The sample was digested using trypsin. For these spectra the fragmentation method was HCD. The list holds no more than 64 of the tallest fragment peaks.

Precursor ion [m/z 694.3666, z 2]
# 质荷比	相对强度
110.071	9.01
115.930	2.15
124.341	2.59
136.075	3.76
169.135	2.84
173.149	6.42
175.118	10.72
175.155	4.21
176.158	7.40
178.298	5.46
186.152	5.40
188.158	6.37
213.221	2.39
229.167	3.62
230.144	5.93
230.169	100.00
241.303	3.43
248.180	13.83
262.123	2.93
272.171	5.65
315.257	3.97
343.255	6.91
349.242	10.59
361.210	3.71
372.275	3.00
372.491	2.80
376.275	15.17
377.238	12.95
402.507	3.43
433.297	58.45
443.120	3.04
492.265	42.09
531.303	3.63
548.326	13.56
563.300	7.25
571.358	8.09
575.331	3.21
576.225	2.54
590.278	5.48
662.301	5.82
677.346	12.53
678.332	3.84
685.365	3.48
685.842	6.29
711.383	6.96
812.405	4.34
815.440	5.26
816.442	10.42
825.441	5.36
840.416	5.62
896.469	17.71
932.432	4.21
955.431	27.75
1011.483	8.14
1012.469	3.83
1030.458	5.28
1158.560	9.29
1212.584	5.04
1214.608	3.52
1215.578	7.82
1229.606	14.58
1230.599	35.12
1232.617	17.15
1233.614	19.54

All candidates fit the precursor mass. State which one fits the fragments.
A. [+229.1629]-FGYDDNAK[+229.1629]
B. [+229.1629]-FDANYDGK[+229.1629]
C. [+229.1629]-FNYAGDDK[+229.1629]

Option B: [+229.1629]-FDANYDGK[+229.1629]. The b and y ion matches total 4 for A, 14 for B and 4 for C.

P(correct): 0.99
Peak assignments: 376.275 y1 +K[+229.1629] | 433.297 y2 +G | 548.326 y3 +D | 711.383 y4 +Y | 825.441 y5 +N | 896.469 y6 +A | 1011.483 y7 +D | 377.238 b1 +[+229.1629]-F | 492.265 b2 +D | 563.300 b3 +A | 677.346 b4 +N | 840.416 b5 +Y | 955.431 b6 +D | 1012.469 b7 +G | 531.303 y3-NH3 | 349.242 a1 | 685.365 parent-H2O++ | 685.842 parent-NH3++ | 136.075 Y immonium | 230.169 whole tag